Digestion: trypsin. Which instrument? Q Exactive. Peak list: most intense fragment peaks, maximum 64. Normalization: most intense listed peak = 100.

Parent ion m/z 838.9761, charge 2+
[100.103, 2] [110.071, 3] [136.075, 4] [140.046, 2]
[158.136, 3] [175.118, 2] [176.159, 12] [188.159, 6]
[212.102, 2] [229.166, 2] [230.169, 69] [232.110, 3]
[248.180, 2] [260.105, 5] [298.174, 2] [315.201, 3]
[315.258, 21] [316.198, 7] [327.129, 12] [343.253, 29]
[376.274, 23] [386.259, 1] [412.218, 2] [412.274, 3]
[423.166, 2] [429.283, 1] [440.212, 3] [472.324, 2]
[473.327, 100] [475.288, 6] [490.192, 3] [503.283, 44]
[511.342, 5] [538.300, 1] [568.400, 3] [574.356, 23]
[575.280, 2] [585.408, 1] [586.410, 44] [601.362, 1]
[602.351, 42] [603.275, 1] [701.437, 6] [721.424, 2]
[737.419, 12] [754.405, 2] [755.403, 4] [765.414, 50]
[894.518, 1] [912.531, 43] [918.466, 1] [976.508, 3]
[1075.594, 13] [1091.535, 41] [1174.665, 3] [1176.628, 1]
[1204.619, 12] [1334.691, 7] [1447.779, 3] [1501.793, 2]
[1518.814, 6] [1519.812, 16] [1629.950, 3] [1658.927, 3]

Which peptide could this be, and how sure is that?
[TMT6plex]-IC[Carbamidomethyl]VYPNDLPK[TMT6plex]
Probability correct: 0.99
Other contenders: n/a

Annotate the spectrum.
136.075 -> imm Y, 212.102 -> internal PN, 230.169 -> whole tag, 232.110 -> internal C[Carbamidomethyl]V-CO, 260.105 -> internal C[Carbamidomethyl]V, 315.258 -> a1, 327.129 -> internal PND, 343.253 -> b1, 376.274 -> y1, 423.166 -> internal C[Carbamidomethyl]VY, 440.212 -> internal PNDL, 473.327 -> y2, 475.288 -> a2, 490.192 -> internal YPND, 503.283 -> b2, 538.300 -> y7++, 568.400 -> y3-H2O, 574.356 -> a3, 586.410 -> y3, 602.351 -> b3, 701.437 -> y4, 737.419 -> a4, 765.414 -> b4, 894.518 -> y6-H2O, 912.531 -> y6, 976.508 -> b6, 1075.594 -> y7, 1091.535 -> b7, 1174.665 -> y8, 1176.628 -> a8, 1204.619 -> b8, 1334.691 -> y9

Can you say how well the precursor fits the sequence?
The expected m/z is 838.9759, making the error +0.2 ppm.

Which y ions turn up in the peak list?
y1, y2, y3, y4, y6, y7, y8 and y9.

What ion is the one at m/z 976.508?
What appears at m/z 976.508 is b6, namely the first 6 residues (ICVYPN), charge 1+.